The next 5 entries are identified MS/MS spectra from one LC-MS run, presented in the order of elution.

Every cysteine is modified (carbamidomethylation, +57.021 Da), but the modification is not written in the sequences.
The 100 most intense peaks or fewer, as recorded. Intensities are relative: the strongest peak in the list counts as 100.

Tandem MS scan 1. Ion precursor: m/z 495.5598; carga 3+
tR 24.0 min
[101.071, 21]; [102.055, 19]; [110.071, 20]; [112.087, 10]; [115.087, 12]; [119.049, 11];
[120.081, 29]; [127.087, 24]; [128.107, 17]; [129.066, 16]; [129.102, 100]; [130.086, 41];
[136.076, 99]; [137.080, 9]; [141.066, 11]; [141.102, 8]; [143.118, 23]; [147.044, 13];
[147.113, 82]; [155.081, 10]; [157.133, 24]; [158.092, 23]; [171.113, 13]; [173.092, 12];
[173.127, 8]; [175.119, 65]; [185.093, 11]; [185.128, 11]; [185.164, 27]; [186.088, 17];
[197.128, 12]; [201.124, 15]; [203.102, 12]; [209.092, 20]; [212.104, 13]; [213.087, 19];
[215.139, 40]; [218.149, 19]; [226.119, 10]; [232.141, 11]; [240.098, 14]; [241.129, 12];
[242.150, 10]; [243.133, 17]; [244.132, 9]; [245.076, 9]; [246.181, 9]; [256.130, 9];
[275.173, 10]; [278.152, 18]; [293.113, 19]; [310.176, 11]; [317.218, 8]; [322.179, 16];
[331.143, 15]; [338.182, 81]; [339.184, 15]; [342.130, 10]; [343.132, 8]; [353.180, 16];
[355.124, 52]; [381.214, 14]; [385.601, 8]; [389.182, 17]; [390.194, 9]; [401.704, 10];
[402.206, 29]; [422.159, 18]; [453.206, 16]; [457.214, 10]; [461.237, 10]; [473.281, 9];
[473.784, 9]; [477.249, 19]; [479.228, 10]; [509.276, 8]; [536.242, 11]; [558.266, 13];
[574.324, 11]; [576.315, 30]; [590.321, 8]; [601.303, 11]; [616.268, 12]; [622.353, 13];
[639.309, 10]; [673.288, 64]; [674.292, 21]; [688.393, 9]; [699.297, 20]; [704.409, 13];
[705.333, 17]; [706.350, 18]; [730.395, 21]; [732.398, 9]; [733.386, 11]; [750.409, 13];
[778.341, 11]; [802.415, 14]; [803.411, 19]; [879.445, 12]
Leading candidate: TREGNDLYEEMK
Probability: 0.99
Explained peaks: {"102.06": "E immonium", "112.09": "R-NH3 immonium", "129.10": "y1-H2O+", "130.09": "y1-NH3+", "136.08": "Y immonium", "137.08": "Y immonium iso1", "147.11": "y1+", "241.13": "b2-NH3+", "278.15": "y2+", "389.18": "y3-H2O+", "422.16": "int(YEE)", "457.21": "int(REGN)", "536.24": "y4+", "558.27": "b5+", "673.29": "b6+", "674.29": "b6+ iso1", "699.30": "y5+"}

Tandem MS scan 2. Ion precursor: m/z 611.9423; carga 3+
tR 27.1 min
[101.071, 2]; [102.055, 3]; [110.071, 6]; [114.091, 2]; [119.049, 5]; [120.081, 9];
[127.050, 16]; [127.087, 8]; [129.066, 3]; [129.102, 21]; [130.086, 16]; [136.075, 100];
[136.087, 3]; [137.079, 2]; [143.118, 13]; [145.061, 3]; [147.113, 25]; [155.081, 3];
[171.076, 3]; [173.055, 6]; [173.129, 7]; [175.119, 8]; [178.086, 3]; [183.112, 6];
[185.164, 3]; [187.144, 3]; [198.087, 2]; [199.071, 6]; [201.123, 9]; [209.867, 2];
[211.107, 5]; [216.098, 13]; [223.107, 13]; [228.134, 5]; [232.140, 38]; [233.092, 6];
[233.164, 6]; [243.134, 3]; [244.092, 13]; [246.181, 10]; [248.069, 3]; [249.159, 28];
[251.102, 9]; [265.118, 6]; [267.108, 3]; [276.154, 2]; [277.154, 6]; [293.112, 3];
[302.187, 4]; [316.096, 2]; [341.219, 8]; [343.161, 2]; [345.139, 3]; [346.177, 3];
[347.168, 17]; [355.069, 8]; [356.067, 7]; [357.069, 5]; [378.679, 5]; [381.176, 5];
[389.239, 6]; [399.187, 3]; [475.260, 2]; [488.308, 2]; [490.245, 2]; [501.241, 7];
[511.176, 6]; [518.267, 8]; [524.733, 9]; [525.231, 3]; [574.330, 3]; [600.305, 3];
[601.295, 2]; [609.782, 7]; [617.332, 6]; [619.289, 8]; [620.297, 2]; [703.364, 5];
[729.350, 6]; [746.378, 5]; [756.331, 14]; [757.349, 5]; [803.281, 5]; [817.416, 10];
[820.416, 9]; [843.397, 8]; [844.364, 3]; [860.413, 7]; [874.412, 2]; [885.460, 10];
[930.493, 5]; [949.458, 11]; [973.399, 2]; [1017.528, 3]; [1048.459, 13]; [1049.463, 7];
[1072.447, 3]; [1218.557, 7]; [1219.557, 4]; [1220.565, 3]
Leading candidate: GDTNEVGIYEHEDEVK
Probability: 0.99
Explained peaks: {"102.06": "E immonium", "110.07": "H immonium", "129.10": "y1-H2O+", "130.09": "y1-NH3+", "136.08": "Y immonium", "137.08": "Y immonium iso1", "145.06": "a2+", "147.11": "y1+", "173.06": "b2+", "246.18": "y2+", "343.16": "int(NEV)", "345.14": "int(TNE)", "378.68": "y6++", "490.25": "y4+", "511.18": "int(EHED)", "524.73": "y8++", "525.23": "y8++ iso1", "609.78": "y10++", "619.29": "y5+", "620.30": "y5+ iso1", "844.36": "b15++", "1048.46": "y8+", "1049.46": "y8+ iso1", "1218.56": "y10+", "1219.56": "y10+ iso1", "1220.57": "y10+ iso2"}

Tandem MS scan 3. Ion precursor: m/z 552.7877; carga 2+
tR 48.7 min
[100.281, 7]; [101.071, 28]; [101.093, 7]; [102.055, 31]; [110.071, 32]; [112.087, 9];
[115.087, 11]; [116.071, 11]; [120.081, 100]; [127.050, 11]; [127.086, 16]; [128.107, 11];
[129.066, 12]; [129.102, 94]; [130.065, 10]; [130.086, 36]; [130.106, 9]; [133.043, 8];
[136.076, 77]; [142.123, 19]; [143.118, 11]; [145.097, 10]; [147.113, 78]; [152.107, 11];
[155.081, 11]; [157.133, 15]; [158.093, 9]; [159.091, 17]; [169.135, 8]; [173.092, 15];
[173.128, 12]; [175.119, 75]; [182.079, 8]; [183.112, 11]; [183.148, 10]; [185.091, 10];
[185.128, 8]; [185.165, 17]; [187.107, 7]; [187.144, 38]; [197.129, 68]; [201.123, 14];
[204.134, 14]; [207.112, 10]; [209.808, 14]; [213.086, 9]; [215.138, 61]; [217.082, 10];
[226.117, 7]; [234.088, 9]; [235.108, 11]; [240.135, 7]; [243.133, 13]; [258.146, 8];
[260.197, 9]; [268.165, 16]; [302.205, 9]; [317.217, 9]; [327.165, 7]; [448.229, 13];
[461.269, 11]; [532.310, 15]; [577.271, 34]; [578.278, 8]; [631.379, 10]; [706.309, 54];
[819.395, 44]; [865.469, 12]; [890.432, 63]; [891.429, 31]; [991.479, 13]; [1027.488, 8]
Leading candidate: LTALEESWR
Probability: 0.99
Explained peaks: {"102.06": "E immonium", "112.09": "R-NH3 immonium", "158.09": "y1-NH3+", "159.09": "W immonium", "175.12": "y1+", "187.14": "a2+", "197.13": "b2-H2O+", "215.14": "b2+", "268.17": "b3-H2O+", "448.23": "y3+", "577.27": "y4+", "578.28": "y4+ iso1", "706.31": "y5+", "819.40": "y6+", "890.43": "y7+", "891.43": "y7+ iso1", "991.48": "y8+"}

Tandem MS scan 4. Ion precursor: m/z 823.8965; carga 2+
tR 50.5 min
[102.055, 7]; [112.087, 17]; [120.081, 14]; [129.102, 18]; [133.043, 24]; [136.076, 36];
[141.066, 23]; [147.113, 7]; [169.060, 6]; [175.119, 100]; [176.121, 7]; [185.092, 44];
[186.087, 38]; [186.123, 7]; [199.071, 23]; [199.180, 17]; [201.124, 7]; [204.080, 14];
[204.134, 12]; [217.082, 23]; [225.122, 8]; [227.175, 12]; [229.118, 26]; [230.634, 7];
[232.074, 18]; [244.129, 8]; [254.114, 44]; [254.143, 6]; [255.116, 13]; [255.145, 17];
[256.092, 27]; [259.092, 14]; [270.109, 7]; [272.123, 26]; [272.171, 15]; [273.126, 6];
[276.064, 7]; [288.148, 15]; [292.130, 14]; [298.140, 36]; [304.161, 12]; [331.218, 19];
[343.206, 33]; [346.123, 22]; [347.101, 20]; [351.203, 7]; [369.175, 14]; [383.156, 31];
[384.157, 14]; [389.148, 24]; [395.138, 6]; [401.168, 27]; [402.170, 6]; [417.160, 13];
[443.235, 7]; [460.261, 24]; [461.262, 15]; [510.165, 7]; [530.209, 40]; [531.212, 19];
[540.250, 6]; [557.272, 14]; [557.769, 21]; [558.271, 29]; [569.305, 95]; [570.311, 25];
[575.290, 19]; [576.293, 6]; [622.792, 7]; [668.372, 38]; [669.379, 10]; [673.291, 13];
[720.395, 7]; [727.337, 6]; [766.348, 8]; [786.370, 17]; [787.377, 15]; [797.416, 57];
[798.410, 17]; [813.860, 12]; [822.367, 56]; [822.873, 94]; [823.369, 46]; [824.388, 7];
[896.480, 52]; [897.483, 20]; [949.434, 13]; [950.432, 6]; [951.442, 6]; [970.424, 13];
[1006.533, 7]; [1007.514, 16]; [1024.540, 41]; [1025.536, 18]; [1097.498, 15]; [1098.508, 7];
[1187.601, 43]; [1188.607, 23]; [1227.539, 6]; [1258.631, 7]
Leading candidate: IDCAYQVEVPEAPR
Probability: 0.99
Explained peaks: {"102.06": "E immonium", "112.09": "R-NH3 immonium", "133.04": "C(cam) immonium", "136.08": "Y immonium", "175.12": "y1+", "176.12": "y1+ iso1", "201.12": "a2+", "229.12": "b2+", "255.15": "y2-NH3+", "272.17": "y2+", "298.14": "int(PEA)", "343.21": "y3+", "347.10": "int(DCA)", "389.15": "b3+", "395.14": "int(CAY)", "510.17": "int(DCAY)", "569.31": "y5+", "570.31": "y5+ iso1", "668.37": "y6+", "669.38": "y6+ iso1", "797.42": "y7+", "896.48": "y8+", "897.48": "y8+ iso1", "1006.53": "y9-H2O+", "1007.51": "y9-NH3+", "1024.54": "y9+", "1025.54": "y9+ iso1", "1187.60": "y10+", "1188.61": "y10+ iso1", "1258.63": "y11+"}

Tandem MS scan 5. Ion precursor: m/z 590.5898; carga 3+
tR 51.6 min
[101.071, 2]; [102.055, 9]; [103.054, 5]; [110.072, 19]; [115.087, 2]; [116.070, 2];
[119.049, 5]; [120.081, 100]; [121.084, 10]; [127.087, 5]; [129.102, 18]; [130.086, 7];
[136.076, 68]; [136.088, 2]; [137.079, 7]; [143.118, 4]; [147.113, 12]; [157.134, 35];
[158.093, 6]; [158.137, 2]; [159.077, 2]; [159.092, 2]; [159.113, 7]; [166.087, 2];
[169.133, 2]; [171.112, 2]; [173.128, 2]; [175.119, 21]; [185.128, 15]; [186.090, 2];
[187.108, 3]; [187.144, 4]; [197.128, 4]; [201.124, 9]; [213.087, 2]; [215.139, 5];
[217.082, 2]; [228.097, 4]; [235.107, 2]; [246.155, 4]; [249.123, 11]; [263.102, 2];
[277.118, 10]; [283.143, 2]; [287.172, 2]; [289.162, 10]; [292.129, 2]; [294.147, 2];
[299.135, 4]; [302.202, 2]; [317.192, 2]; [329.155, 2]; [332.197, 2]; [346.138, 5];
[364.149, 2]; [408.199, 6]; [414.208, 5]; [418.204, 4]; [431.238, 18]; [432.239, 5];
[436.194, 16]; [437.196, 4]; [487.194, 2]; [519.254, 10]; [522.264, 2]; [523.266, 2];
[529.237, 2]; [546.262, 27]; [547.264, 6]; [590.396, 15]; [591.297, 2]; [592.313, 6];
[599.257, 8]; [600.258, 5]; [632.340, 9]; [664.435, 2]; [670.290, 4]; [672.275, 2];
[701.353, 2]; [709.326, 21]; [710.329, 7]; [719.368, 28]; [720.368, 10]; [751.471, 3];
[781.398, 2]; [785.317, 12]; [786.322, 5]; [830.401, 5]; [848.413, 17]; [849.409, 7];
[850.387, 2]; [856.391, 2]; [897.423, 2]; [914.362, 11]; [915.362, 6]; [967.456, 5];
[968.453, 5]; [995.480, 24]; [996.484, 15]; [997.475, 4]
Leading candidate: (+42.01)-ANAHYADEFYDNAAR
Probability: 0.99
Explained peaks: {"102.06": "E immonium", "110.07": "H immonium", "120.08": "F immonium", "121.08": "F immonium iso1", "136.08": "Y immonium", "137.08": "Y immonium iso1", "158.09": "y1-NH3+", "175.12": "y1+", "228.10": "b2+", "235.11": "int(YA)", "246.16": "y2+", "249.12": "int(EF-CO)", "277.12": "int(EF)", "299.14": "b3+", "317.19": "y3+", "408.20": "a4+", "414.21": "y4-NH3+", "431.24": "y4+", "432.24": "y4+ iso1", "436.19": "b4+", "437.20": "b4+ iso1", "487.19": "int(HYAD)", "529.24": "y5-NH3+", "546.26": "y5+", "547.26": "y5+ iso1", "599.26": "b5+", "600.26": "b5+ iso1", "670.29": "b6+", "709.33": "y6+", "710.33": "y6+ iso1", "785.32": "b7+", "786.32": "b7+ iso1", "856.39": "y7+", "914.36": "b8+", "915.36": "b8+ iso1"}

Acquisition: Source species: Phaeodactylum tricornutum. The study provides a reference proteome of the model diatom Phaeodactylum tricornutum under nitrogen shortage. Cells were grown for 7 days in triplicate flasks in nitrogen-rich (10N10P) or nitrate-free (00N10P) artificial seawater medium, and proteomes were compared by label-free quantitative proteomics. 20 µg protein stacked in NuPAGE gel, in-gel trypsin digestion, tip-based strong cation exchange into 4 fractions, C18 desalting; nanoLC (Reprosil C18, 140 min gradient) on Q Exactive HF, data-dependent MS/MS. Sample conditions: strain: Pt1 CCMP2561; material: cells; time: 7 days. Digestion protease: trypsin. The mass spectrometer used was Q Exactive HF, with HCD as the fragmentation method.